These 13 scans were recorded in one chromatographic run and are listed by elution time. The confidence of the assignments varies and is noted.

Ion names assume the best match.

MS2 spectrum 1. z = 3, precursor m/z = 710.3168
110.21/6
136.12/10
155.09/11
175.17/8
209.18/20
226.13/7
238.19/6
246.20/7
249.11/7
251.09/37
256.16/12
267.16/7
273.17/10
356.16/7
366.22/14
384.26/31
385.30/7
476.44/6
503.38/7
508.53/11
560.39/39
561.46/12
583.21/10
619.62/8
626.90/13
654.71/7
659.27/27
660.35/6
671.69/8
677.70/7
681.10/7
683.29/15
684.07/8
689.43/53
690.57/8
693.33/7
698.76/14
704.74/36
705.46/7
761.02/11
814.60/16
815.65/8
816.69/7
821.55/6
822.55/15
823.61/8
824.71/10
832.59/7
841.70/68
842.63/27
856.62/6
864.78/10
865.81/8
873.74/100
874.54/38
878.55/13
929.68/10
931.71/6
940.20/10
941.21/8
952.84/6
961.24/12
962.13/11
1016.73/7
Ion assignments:
  873.74 y(16)++
  689.43 b(14)-H2O++
  704.74 precursor-H2O+++
  384.26 b(4)
  366.22 b(4)-H2O
  698.76 b(14)++
  878.55 y(8)
  256.16 b(3)
  761.02 y(14)++
  155.09 b(2)
  508.53 y(9)++
  824.71 y(15)++
  175.17 y(1)
  1016.73 y(19)++
  385.30 b(4) M+1
  693.33 b(7)-NH3
  238.19 b(3)-H2O
  821.55 y(7)
  110.21 immonium H
Plausible peptides:
#1 PGTQPQTCPTCHGSGQVQM[+15.9949]R - probable, 90%

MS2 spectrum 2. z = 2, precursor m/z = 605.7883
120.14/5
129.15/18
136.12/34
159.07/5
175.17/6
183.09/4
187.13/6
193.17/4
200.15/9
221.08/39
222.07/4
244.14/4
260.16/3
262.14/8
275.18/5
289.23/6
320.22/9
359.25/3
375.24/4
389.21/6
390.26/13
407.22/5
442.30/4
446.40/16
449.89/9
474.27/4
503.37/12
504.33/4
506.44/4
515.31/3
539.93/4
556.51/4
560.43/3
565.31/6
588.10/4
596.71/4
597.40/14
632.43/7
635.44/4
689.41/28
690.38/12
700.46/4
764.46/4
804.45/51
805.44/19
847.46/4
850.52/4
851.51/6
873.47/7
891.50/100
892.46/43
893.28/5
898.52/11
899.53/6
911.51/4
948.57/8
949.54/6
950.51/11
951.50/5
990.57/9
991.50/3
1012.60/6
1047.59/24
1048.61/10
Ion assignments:
  891.50 y(9)
  804.45 y(8)
  892.46 y(9) M+1
  221.08 b(2)
  689.41 y(7)
  1047.59 y(11)
  805.44 y(8) M+1
  446.40 y(9)++
  390.26 y(4)
  503.37 y(5)
  1048.61 y(11) M+1
  990.57 y(10)
  320.22 b(3)
  632.43 y(6)
  873.47 y(9)-H2O
  175.17 y(1)
  389.21 b(4)-H2O
  289.23 y(3)
  407.22 b(4)
  193.17 a(2)
  991.50 y(10) M+1
Plausible peptides:
#1 YGVSN(deam)GELTGGR - probable, 90%
PTMs: deamidation on N5; Error: -0.4 ppm

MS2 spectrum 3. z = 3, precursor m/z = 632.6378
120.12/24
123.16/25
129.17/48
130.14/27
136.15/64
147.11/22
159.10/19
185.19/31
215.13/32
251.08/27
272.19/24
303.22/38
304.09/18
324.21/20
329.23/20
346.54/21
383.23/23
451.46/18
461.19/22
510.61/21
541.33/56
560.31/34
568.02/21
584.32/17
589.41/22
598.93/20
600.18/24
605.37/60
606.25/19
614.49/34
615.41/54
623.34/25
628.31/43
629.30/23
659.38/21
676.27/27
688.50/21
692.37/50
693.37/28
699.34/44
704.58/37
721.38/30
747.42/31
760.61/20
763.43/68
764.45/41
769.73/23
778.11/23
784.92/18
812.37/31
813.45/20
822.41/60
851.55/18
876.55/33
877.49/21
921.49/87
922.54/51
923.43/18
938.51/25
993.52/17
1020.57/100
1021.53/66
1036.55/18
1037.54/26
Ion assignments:
  1020.57 b(9)
  921.49 b(8)
  763.43 y(7)
  1021.53 b(9) M+1
  822.41 b(7)
  605.37 y(5)
  922.54 b(8) M+1
  692.37 y(6)
  764.45 y(7) M+1
  303.22 y(5)++
  560.31 b(5)
  876.55 y(8)
  693.37 y(6) M+1
  120.12 immonium F
  461.19 b(8)++
  877.49 y(8) M+1
  606.25 y(5) M+1
Plausible peptides:
#1 KGEMNFDVVIASPDAM(ox)R - likely, 75%
#2 anything else - unlikely, 25%

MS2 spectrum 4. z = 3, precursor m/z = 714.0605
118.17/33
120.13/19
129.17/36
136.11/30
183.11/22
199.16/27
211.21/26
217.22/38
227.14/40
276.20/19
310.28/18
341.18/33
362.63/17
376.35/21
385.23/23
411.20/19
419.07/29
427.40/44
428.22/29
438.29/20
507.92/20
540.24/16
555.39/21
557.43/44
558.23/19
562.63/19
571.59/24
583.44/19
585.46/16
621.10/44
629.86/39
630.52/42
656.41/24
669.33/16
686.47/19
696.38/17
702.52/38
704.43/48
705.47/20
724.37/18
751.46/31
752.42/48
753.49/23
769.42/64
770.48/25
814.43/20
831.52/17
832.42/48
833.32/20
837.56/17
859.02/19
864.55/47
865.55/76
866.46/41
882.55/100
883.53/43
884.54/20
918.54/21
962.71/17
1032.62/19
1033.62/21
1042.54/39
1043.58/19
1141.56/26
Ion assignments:
  882.55 b(8)
  865.55 b(8)-NH3
  769.42 b(7)
  752.42 b(7)-NH3
  864.55 b(8)-H2O
  427.40 y(4)
  883.53 b(8) M+1
  866.46 b(8)-NH3 M+1
  629.86 y(11)++
  702.52 y(6)
  217.22 y(2)
  118.17 y(1)
  751.46 b(7)-H2O
  199.16 y(2)-H2O
  770.48 b(7) M+1
  656.41 b(6)
  753.49 b(7)-NH3 M+1
  385.23 b(7)++
  918.54 y(8)
  555.39 y(5)
  507.92 y(9)-H2O++
  1032.62 y(9)
  411.20 b(4)-NH3
  120.13 immonium F
  686.47 y(12)++
  962.71 b(17)++
  831.52 y(7)
Plausible peptides:
#1 QGNKVELLPENSEFKPIVV - confident, 99%
PTMs: none; Error: +1.0 ppm; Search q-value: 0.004; Peptide ends: one end was not made by the enzyme

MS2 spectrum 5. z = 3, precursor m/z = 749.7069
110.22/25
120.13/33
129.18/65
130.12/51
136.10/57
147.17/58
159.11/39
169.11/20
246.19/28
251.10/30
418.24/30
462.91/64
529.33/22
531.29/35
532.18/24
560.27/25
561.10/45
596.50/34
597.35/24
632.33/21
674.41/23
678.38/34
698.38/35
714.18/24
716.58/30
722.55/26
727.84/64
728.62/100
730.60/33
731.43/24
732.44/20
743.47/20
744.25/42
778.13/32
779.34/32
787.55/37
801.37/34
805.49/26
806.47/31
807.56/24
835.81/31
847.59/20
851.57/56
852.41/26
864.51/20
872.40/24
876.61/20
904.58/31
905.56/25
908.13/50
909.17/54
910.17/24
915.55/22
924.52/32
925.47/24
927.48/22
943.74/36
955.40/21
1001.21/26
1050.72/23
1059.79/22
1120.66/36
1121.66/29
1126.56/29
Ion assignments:
  129.18 y(1)-H2O
  462.91 y(7)++
  147.17 y(1)
  851.57 b(14)++
  908.13 b(15)++
  561.10 y(9)++
  159.11 immonium W
  787.55 y(6)
  1120.66 y(9)
  596.50 y(10)++
  730.60 b(12)++
  120.13 immonium F
  924.52 y(7)
  779.34 b(6)
  1121.66 y(9) M+1
  1126.56 b(9)
  246.19 y(2)
  1001.21 b(16)++
  110.22 immonium H
  925.47 y(7) M+1
  872.40 y(14)++
  1050.72 b(17)++ or y(17)-H2O++
  674.41 y(5)
  1059.79 y(17)++
  927.48 y(15)-H2O++
  632.33 b(5)
  743.47 precursor-H2O+++
Plausible peptides:
#1 KDMQEM(ox)FEAPVHLELWVK isolated at M+1 - probable, 90%
#2 KDM(ox)QEMFEAPVHLELWVK isolated at M+1 - unlikely, 10%
Too few site-determining ions to place the modification firmly.
PTMs: oxidation on M6; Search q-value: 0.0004

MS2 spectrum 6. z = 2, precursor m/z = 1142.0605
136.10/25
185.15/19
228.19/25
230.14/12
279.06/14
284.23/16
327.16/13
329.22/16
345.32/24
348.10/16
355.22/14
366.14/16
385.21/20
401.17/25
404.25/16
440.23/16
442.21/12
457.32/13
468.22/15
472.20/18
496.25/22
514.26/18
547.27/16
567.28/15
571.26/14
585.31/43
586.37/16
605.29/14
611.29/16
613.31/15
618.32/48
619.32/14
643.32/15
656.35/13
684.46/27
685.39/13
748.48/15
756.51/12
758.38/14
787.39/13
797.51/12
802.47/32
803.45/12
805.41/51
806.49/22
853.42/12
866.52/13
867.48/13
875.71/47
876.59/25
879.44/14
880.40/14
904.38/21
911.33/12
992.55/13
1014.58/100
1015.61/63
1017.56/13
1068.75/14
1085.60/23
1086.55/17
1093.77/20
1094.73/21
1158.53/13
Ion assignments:
  1014.58 y(10)
  1015.61 y(10) M+1
  618.32 y(6)
  585.31 b(6)
  802.47 y(8)
  684.46 b(7)
  228.19 y(2)-H2O
  345.32 y(3)
  1085.60 y(11)
  185.15 b(2)
  1086.55 y(11) M+1
  586.37 b(6) M+1
  547.27 y(5)
  284.23 b(3)
  567.28 b(6)-H2O
  619.32 y(6) M+1
  355.22 b(4)
  685.39 b(7) M+1
  656.35 a(7)
  797.51 b(8)
  442.21 a(5) or y(4)-H2O
  803.45 y(8) M+1
Plausible peptides:
#1 LAVADDVIDNN(deam)GAPDAIASDVAR - likely, 70%
#2 LAVADDVIDN(deam)NGAPDAIASDVAR - unlikely, 20%
Too few site-determining ions to place the modification firmly.

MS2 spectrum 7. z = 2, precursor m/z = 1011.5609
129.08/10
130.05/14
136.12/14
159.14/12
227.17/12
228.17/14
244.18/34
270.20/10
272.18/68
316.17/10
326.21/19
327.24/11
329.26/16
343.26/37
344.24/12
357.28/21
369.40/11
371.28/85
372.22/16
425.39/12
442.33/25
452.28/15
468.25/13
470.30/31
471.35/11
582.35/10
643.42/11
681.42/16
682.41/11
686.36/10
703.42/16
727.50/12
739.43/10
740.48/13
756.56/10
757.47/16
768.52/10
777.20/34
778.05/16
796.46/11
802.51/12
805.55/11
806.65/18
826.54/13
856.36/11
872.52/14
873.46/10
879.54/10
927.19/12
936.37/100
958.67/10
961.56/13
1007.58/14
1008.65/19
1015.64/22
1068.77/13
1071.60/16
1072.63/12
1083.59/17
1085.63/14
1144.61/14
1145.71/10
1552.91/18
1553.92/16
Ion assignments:
  371.28 b(4)
  272.18 b(3)
  343.26 a(4)
  777.20 y(15)++
  244.18 y(2) or a(3)
  470.30 b(5) or y(4)
  442.33 a(5)
  357.28 y(3)
  1552.91 y(15)
  1553.92 y(15) M+1
  757.47 y(7)
  372.22 b(4) M+1
  452.28 b(5)-H2O
  1085.63 y(10)
  130.05 y(1)-NH3
  872.52 y(8)
  740.48 y(7)-NH3
  826.54 y(16)++
  227.17 y(2)-NH3
  159.14 b(2)
  129.08 y(1)-H2O
  739.43 y(7)-H2O
Plausible peptides:
#1 TGLVVPLDAANVDTDAIIPK - confident, 99%
PTMs: none; Error: +1.4 ppm; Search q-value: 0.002; Peptide ends: one end was not made by the enzyme

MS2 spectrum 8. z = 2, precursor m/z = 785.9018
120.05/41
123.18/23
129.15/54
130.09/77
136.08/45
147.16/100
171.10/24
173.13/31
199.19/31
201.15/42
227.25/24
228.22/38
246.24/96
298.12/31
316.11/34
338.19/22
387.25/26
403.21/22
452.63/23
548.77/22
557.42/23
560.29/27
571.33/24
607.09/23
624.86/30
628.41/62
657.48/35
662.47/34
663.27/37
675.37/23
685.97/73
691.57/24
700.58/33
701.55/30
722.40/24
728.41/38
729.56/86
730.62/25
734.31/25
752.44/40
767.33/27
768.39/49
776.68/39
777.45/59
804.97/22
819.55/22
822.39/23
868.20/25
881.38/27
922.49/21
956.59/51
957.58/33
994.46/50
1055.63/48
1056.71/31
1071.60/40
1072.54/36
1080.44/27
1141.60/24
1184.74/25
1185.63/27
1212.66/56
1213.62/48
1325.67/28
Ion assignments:
  147.16 y(1)
  246.24 y(2)
  729.56 y(13)++
  685.97 y(12)++
  628.41 y(11)++
  1212.66 b(11)
  129.15 y(1)-H2O
  956.59 y(8)
  994.46 b(9)
  1213.62 b(11) M+1
  1055.63 y(9)
  201.15 b(2)
  120.05 immonium F
  752.44 b(7)
  776.68 precursor-H2O++
  228.22 y(2)-H2O
  316.11 b(3)
  957.58 y(8) M+1
  1056.71 y(9) M+1
  173.13 a(2)
  298.12 b(3)-H2O
  1325.67 b(12)
  881.38 b(8)
  387.25 b(4)
  734.31 b(7)-H2O
  1184.74 y(10)
  1141.60 b(10)
  819.55 y(7)
Plausible peptides:
#1 LSDAEVDELFALVK + a sodium ion in place of a proton (+21.982 Da) (site open) - probable, 90%

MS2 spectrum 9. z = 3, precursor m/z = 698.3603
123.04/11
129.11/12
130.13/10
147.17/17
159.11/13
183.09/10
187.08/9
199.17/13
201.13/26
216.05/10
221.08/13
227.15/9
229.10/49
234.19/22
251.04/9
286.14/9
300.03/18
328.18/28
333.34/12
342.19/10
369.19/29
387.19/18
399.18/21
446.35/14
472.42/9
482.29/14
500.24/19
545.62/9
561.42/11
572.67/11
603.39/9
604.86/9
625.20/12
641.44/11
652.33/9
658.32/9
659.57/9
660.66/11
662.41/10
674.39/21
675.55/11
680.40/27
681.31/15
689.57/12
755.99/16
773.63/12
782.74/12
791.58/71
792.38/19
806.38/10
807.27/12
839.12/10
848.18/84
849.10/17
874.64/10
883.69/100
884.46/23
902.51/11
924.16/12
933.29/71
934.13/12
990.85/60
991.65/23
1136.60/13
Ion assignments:
  883.69 y(16)++
  848.18 y(15)++
  791.58 y(14)++
  933.29 y(17)++
  990.85 y(18)++
  229.10 b(2)
  328.18 b(3)
  201.13 a(2)
  234.19 y(2)
  399.18 b(4)
  674.39 y(6)
  387.19 y(7)++
  147.17 y(1)
  755.99 y(13)++
  446.35 y(4)
  482.29 b(9)++
  333.34 y(3)
  129.11 y(1)-H2O
  561.42 y(5)
  902.51 y(8)
  675.55 y(6) M+1
Plausible peptides:
#1 IDVAIADDQLDEVIDIVSK plus a sodium ion in place of a proton (+21.982 Da), site not determined - probable, 90%

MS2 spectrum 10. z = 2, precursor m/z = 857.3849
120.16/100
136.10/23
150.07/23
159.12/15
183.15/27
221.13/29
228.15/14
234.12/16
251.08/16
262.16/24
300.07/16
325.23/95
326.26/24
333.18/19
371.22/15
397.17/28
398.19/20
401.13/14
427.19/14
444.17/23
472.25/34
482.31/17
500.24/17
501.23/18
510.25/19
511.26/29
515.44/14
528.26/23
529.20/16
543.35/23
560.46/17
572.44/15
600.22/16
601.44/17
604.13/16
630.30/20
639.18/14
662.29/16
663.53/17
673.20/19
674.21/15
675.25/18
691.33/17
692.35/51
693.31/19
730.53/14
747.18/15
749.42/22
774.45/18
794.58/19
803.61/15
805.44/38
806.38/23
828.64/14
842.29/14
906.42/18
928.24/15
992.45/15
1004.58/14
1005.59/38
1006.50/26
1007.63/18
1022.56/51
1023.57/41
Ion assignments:
  120.16 immonium F
  1022.56 b(9)
  692.35 y(6)
  511.26 b(5)-NH3
  221.13 y(2)
  397.17 b(4)-H2O
  528.26 b(5)
  150.07 y(1)
  136.10 immonium Y
  693.31 y(6) M+1
  510.25 b(5)-H2O
  774.45 y(7)-NH3
  906.42 b(8)-NH3
  500.24 a(5)
  482.31 y(4)
  691.33 b(6)
  159.12 a(2)
Plausible peptides:
#1 EGNNLYCEVPINFAM - probable, 90%

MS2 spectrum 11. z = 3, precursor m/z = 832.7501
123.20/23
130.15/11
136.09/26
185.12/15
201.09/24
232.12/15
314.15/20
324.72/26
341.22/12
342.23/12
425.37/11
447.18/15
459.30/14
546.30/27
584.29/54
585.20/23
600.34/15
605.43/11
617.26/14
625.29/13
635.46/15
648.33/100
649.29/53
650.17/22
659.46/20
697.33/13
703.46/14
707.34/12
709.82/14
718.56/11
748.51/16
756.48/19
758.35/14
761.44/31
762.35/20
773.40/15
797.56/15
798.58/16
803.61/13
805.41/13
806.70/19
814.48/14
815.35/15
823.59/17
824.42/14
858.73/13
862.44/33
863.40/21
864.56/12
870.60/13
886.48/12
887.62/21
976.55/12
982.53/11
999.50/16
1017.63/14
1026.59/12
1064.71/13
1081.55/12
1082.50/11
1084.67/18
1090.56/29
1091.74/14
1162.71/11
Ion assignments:
  648.33 y(6)
  649.29 y(6) M+1
  862.44 y(8)
  761.44 y(7)
  1090.56 y(10)
  546.30 b(5)-H2O
  136.09 immonium Y
  324.72 y(6)++
  201.09 b(2)
  863.40 y(8) M+1
  762.35 y(7) M+1
  314.15 b(3)
  635.46 b(6)
  232.12 y(2)
  459.30 b(4)-H2O
  1091.74 y(10) M+1
  1081.55 b(10)
  982.53 a(9)
Plausible peptides:
#1 EALYSAPYDAVILDLTLPGM(ox)DGR - unlikely, 25%
#2 EALYSAPYDAVILDLTLP(ox)GMDGR - unlikely, 10%
#3 anything else - likely, 65%
Too few site-determining ions to place the modification firmly.

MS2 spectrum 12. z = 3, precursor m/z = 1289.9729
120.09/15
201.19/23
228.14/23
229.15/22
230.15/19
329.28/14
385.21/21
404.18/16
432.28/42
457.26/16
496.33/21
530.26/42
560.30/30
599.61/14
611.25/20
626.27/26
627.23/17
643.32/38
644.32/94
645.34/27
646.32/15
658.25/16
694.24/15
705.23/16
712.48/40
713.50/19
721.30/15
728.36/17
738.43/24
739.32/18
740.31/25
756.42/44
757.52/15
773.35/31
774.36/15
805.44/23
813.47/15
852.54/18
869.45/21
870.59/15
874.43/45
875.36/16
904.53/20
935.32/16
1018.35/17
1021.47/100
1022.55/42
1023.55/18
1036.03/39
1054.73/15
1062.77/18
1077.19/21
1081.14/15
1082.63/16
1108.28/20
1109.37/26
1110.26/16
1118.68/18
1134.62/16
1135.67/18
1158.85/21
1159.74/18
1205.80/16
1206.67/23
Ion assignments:
  1021.47 y(9)
  644.32 y(6)
  874.43 y(8)
  1022.55 y(9) M+1
  432.28 y(4)
  530.26 y(5)-NH3
  712.48 b(7)
  1036.03 y(19)++
  773.35 y(7)
  645.34 y(6) M+1
  626.27 y(6)-H2O
  228.14 y(2)-H2O
  201.19 a(2)
  611.25 b(6)
  713.50 b(7) M+1
  1134.62 y(10)
  875.36 y(8) M+1
  774.36 y(7) M+1
  120.09 immonium F
Plausible peptides:
#1 DIVDPATPYPGDKVIITEGAFEGFQAIFTEPDGEAR isolated at M+2 - probable, 90%
PTMs: none; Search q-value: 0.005

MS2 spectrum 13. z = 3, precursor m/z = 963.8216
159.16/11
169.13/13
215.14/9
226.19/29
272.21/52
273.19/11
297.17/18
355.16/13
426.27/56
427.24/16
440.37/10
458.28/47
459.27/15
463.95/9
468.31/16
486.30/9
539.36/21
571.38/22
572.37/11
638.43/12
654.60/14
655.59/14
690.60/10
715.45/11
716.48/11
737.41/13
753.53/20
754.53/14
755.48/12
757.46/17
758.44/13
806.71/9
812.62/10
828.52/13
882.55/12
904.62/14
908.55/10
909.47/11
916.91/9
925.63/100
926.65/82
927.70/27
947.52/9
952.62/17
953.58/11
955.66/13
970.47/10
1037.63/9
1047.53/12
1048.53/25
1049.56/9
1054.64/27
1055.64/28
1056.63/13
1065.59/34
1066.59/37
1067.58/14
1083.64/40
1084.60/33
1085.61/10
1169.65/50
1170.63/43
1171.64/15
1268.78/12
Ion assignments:
  925.63 y(7)
  272.21 y(2) or b(3)
  1169.65 y(9)
  458.28 y(3)
  1170.63 y(9) M+1
  1083.64 b(11)
  1066.59 b(11)-NH3 or b(22)++
  1065.59 b(11)-H2O
  1084.60 b(11) M+1
  1055.64 a(11)
  1054.64 y(8)
  571.38 y(4)
  757.46 y(5)
  468.31 b(5)-H2O
  459.27 y(3) M+1
  355.16 b(4)-H2O
  828.52 y(6)
  1268.78 y(10)
  159.16 immonium W
  572.37 y(4) M+1
  715.45 b(7)
  690.60 b(15)++
  908.55 y(7)-NH3
  970.47 b(10)
  1037.63 y(8)-NH3
  486.30 b(5)
Plausible peptides:
#1 N(deam)GVTLNDGPTLPAGAELVDEPAWLWPR - probable, 95%
PTMs: deamidation on N1; Error: +2.9 ppm; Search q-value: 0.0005

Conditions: The proteins underwent trypsin digestion. The measurements used Orbitrap Fusion as the mass spectrometer and HCD for fragmentation. Fragment masses are of low resolution, good to about 0.5 m/z.